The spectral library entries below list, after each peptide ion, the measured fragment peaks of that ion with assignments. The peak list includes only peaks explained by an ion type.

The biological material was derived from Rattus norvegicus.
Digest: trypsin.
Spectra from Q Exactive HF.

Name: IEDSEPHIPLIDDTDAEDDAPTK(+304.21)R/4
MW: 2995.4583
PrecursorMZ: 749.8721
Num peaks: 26
110.071 15 H immonium
183.149 9 internal IP-CO
211.144 9 internal IP
215.139 23 a2
235.119 23 internal PH
243.134 13 b2
348.203 7 internal PHI
780.352 10 a7
805.521 7 y4
808.348 22 b7
876.558 37 y5
921.431 11 b8
991.585 14 y6
1106.613 9 y7
1131.568 11 b10
1235.655 12 y8
1306.691 30 y9
1421.719 23 y10
1522.768 23 y11
1637.794 23 y12
1752.820 41 y13
1865.904 21 y14
1978.988 10 y15
2058.031 14 y16-H2O
2076.042 100 y16
2189.126 9 y17
ID confidence: 99%

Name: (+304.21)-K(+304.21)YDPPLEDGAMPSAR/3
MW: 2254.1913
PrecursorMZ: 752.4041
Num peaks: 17
175.119 6 y1
305.214 4 cleaved tag
413.214 3 y4-NH3
430.241 4 y4
689.340 28 y7
737.516 3 b1
804.367 5 y8
933.407 4 y9
1015.607 71 b3
1046.494 2 y10
1112.659 2 b4
1143.547 9 y11
1222.590 3 y12-H2O
1223.578 5 y12-NH3
1240.600 100 y12
1694.928 3 b10
2255.194 11 precursor
ID confidence: 99%

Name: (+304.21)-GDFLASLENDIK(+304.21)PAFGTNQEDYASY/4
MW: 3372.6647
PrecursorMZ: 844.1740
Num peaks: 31
120.081 9 F immonium
136.076 49 Y immonium
159.076 7 internal AS
169.097 5 internal PA
173.128 7 internal SL-CO
182.081 41 y1
201.123 6 internal SL
251.103 9 y2-H2O
269.113 38 y2
305.214 23 cleaved tag
477.263 20 b2
546.394 10 internal IK(+304.21)
601.400 6 internal K(+304.21)PA
624.331 77 b3
661.421 12 internal DIK(+304.21)
709.421 7 a4
737.416 77 b4
775.464 24 internal NDIK(+304.21)
808.453 69 b5
877.474 74 b6-H2O
895.484 49 b6
990.558 18 b7-H2O
1008.569 11 b7
1137.612 11 b8
1366.681 21 b10
1479.767 6 b11
1884.075 16 a12
1894.047 22 b12-H2O
1912.067 100 b12
2080.157 9 b14
2227.229 5 b15
ID confidence: 99%